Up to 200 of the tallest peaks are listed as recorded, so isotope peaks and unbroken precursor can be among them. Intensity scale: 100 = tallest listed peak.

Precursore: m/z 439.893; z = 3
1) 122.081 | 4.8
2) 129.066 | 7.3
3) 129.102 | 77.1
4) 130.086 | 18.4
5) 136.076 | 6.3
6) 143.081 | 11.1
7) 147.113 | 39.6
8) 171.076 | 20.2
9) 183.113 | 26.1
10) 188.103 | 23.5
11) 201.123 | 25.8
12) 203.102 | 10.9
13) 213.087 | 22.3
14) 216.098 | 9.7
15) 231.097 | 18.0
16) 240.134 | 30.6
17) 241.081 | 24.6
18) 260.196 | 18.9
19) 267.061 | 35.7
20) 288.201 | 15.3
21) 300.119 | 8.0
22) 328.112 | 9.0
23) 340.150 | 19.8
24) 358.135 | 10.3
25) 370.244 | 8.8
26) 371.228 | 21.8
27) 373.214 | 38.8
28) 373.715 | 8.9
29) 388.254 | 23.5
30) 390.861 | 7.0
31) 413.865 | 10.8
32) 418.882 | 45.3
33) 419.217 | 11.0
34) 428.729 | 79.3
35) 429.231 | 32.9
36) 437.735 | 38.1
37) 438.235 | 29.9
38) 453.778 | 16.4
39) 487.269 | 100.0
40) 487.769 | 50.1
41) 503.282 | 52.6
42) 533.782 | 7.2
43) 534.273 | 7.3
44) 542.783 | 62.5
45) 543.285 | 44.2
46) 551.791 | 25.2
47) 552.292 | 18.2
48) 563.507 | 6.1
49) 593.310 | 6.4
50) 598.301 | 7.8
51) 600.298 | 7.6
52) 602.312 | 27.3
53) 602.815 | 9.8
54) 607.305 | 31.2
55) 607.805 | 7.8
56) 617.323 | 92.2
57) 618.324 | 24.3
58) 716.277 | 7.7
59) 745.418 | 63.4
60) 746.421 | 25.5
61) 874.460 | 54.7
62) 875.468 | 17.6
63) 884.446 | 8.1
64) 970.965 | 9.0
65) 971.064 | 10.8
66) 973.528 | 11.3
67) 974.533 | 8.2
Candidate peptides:
* NTEVEKNDQLK [99%]
Molecular formula: C54H92N16O22
Calculated monoisotopic mass: 1316.6572 Da
Intensity explained: 74%
Bond coverage: 10 of 10
Taxon: Spironucleus salmonicida
Order taken from the database: none
Ion assignments: 129.102 y1-H2O, 130.086 y1-NH3, 147.113 y1, 188.103 a2, 203.102 internal-TE-CO, 213.087 internal-TE-H2O, 216.098 b2, 231.097 internal-TE, 260.196 y2, 328.112 b3-NH3, 358.135 internal-NDQ, 370.244 y3-H2O, 371.228 y3-NH3, 373.214 y6++, 373.715 y6++ iso1, 388.254 y3, 428.729 y7-H2O++, 429.231 y7-H2O++ iso1, 437.735 y7++, 438.235 y7++ iso1, 487.269 y8++, 487.769 y8++ iso1, 503.282 y4, 542.783 y9-H2O++, 543.285 y9-H2O++ iso1, 551.791 y9++, 552.292 y9++ iso1, 593.310 y10-H2O++, 600.298 y5-NH3, 602.312 y10++, 602.815 y10++ iso1, 617.323 y5, 618.324 y5 iso1, 745.418 y6, 746.421 y6 iso1, 874.460 y7, 875.468 y7 iso1, 973.528 y8, 974.533 y8 iso1

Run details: Species sampled: Spironucleus salmonicida. Enzyme: trypsin. MS instrument: Orbitrap Fusion Lumos.